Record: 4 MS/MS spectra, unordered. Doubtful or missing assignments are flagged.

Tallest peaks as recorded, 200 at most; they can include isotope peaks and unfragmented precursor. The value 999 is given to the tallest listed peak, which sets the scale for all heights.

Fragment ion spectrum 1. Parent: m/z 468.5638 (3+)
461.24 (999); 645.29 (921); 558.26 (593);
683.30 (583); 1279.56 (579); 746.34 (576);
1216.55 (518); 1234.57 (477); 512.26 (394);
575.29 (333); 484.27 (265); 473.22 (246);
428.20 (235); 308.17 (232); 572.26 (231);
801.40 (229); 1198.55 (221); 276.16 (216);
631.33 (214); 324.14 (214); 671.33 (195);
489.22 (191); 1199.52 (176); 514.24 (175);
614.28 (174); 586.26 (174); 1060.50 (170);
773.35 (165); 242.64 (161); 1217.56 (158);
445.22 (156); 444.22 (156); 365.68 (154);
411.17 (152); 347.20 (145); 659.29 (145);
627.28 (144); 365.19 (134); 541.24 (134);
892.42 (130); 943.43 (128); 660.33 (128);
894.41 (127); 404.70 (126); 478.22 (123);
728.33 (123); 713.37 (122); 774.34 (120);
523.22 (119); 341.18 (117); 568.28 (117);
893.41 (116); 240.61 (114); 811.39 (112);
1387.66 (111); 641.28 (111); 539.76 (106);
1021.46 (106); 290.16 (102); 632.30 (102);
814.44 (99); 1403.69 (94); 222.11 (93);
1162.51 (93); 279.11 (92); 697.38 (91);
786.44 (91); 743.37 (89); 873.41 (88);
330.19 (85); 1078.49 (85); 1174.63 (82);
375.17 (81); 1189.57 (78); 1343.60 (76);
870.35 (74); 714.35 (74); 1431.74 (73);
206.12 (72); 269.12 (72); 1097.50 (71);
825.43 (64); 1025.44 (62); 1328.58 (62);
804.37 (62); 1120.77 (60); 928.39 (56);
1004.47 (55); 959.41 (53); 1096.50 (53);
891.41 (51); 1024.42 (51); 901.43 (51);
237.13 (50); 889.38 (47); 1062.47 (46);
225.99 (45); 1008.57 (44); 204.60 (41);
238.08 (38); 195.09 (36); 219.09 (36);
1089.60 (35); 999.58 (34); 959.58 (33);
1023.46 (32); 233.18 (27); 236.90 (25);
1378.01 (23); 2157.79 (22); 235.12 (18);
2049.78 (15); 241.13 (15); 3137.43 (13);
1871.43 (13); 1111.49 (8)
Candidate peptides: {"AVHGFFT(-18.01)SNNATR": "45%", "AVHGFFTS(-18.01)NNATR": "45%"}
Localization is not certain.
Precursor neutral mass: 1402.670 Da
Fragment ions for the first candidate: y2 = 276.16 | b3-H2O = 290.16 | b3 = 308.17 | y3 = 347.20 | b4 = 365.19 | y4-NH3 = 444.22 | y4 = 461.24 | internal HGFF = 489.22 | b5 = 512.26 | y5-NH3 = 558.26 | y5 = 575.29 | y6-NH3 = 645.29 | y7-NH3 = 728.33 | b8-H2O = 811.39 | y8 = 892.42 | b9 = 943.43 | y9-H2O = 1021.46 | y10-H2O = 1078.49 | y10 = 1096.50 | b11-NH3 = 1111.49 | y11-NH3 = 1216.55

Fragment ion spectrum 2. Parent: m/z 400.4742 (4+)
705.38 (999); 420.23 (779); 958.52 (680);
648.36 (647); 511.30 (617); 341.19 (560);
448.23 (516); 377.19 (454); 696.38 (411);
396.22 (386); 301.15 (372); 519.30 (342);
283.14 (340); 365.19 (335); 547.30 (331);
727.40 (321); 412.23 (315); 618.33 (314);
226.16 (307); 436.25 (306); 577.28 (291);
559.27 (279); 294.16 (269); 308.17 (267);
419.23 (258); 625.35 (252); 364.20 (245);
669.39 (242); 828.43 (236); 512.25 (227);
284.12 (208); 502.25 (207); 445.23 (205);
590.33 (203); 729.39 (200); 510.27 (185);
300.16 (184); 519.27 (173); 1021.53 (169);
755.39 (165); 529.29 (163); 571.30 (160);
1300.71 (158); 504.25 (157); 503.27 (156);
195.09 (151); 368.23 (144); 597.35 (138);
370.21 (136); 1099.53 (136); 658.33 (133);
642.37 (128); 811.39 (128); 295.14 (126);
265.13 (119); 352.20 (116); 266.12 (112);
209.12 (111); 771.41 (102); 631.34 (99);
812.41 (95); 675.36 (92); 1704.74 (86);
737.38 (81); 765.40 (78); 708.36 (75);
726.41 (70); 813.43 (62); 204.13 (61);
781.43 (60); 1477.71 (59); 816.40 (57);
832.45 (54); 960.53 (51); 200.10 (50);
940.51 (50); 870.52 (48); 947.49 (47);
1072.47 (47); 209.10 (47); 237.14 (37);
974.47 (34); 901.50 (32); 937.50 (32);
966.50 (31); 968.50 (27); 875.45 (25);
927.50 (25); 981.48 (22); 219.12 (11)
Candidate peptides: {"QATINIGT(-18.01)IGHVAHGK": "85%"}
Theoretical neutral mass: 1597.8689 Da; Precursor neutral mass: 1597.868 Da; Order taken from the database: Q1-A2, I4-I6, T8-I9, G15-K16
Fragment ions: b2 = 200.10 | y2 = 204.13 | b3-H2O = 283.14 | b3-NH3 = 284.12 | internal GHV = 294.16 | b3 = 301.15 | internal IGH = 308.17 | y3 = 341.19 | internal GHVA = 365.19 | parent-NH3⁴⁺ = 396.22 | y4 = 412.23 | internal HVAH = 445.23 | b5-H2O = 510.27 | y5 = 511.30 | y6-NH3 = 631.34 | y6 = 648.36 | y7 = 705.38 | y15-NH3²⁺ = 727.40 | y9 = 901.50 | y10-H2O = 940.51 | y10 = 958.52

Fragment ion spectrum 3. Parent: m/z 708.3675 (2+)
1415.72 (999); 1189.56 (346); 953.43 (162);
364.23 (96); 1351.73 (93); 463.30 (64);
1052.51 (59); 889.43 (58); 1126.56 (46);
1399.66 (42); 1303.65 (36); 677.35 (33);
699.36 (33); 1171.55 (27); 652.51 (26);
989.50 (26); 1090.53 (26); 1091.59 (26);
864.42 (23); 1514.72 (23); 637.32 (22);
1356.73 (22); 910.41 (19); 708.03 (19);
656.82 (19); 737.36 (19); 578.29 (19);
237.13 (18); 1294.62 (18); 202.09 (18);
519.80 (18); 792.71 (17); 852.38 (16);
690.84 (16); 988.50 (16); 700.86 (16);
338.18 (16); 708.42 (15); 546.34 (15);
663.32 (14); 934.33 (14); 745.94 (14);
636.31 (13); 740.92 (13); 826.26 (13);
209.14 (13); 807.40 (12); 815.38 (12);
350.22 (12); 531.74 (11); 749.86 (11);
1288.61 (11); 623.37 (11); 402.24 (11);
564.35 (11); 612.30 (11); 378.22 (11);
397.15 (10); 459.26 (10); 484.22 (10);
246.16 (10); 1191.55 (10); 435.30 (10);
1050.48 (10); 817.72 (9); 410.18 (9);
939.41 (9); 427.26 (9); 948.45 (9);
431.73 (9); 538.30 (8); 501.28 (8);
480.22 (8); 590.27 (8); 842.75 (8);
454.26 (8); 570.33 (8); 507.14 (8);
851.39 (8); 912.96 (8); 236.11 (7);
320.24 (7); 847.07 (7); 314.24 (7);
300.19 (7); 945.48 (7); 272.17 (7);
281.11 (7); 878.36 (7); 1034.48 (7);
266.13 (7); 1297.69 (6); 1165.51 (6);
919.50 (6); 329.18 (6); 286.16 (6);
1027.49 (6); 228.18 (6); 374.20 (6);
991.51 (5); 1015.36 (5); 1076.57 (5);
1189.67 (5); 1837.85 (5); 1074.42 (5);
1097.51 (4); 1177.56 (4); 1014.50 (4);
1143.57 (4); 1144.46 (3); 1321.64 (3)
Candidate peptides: {"LLHVTDTGVGM(+15.99)TR": "99%"}
Theoretical neutral mass: 1414.7238 Da; Precursor neutral mass: 1414.720 Da; Order taken from the database: G8-V9, G10-R13
Fragment ions: internal HVT = 338.18 | internal LHV = 350.22 | b3 = 364.23 | a4 = 435.30 | b4 = 463.30 | y4 = 480.22 | b5-H2O = 546.34 | b5 = 564.35 | b12-H2O²⁺ = 612.30 | y6 = 636.31 | parent-H2O²⁺ = 699.36 | y7 = 737.36 | y8 = 852.38 | y9-CH4SO = 889.43 | y9 = 953.43 | y10-CH4SO = 988.50 | y10-H2O = 1034.48 | y10 = 1052.51 | b11-CH4SO = 1076.57 | y11-H2O = 1171.55 | y11 = 1189.56 | parent = 1415.72

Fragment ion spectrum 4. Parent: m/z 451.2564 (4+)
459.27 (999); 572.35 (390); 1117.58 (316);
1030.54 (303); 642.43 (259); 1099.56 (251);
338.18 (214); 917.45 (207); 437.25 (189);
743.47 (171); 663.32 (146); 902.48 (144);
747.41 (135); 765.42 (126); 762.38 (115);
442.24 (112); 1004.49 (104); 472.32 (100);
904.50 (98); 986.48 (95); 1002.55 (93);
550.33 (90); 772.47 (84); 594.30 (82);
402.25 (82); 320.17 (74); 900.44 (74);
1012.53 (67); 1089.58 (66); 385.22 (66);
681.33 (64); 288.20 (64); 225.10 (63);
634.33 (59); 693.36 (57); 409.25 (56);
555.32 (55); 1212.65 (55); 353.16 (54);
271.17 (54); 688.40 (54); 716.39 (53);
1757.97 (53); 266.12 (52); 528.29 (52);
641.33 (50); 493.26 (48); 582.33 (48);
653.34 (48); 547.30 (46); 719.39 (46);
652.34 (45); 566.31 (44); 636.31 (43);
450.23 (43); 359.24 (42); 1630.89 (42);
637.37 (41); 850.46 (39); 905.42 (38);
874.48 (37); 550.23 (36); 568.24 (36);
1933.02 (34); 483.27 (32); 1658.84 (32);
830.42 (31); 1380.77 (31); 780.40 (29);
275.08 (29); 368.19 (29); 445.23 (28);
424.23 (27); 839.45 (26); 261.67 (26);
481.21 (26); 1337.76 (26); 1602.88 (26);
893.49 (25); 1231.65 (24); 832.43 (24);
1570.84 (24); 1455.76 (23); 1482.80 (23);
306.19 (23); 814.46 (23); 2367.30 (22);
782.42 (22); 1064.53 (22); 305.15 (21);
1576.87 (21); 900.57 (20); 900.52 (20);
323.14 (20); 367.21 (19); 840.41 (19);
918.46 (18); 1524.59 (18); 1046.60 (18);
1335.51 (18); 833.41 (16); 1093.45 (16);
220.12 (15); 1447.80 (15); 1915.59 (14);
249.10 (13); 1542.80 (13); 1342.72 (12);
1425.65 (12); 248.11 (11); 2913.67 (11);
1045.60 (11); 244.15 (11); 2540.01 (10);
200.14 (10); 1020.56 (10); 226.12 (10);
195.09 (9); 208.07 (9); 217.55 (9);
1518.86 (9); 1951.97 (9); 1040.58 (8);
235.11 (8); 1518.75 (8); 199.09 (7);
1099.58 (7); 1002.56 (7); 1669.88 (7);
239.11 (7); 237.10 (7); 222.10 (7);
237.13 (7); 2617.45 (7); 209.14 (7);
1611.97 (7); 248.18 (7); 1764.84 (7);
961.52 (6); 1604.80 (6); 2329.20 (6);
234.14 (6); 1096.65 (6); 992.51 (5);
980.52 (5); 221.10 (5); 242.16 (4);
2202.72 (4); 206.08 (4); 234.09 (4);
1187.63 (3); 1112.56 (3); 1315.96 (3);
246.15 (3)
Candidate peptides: {"LSHVISQHQSLLGNIR": "99%"}
Theoretical neutral mass: 1800.9959 Da; Precursor neutral mass: 1800.996 Da; Order taken from the database: L1-H3, I15-R16
Fragment ions: internal SH = 225.10 | internal HV = 237.13 | internal QH = 266.12 | y2-NH3 = 271.17 | y2 = 288.20 | b3-H2O = 320.17 | b3 = 338.18 | internal SQH = 353.16 | y3-NH3 = 385.22 | y3 = 402.25 | a4 = 409.25 | b4 = 437.25 | y4-NH3 = 442.24 | y4 = 459.27 | b5 = 550.33 | y5-NH3 = 555.32 | y5 = 572.35 | b6 = 637.37 | b7-H2O = 747.41 | b7 = 765.42 | y7 = 772.47 | a8 = 874.48 | y8 = 900.52 | b8 = 902.48 | a9 = 1002.55 | b9-H2O = 1012.53 | y9-NH3 = 1020.56 | b9 = 1030.54 | a10 = 1089.58 | b10-H2O = 1099.56 | b10 = 1117.58 | b11-H2O = 1212.65 | y13-NH3 = 1447.80

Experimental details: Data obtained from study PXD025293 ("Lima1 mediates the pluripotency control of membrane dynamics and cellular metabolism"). In terms of species, the sample is from Mus musculus. The study examines the role of Lima1 in mouse embryos and pluripotent stem cells, including its control by the naive pluripotency circuit and its function in membrane blebbing and mitochondrial energetics. This proteomics dataset identifies potential Lima1 interactors by proximity-dependent biotinylation followed by enrichment of biotinylated peptides. Proteins were digested with trypsin. The measurements were made on timsTOF Pro. The peak lists were processed by MaxQuant, which moves fragments of known charge to their 1+ m/z.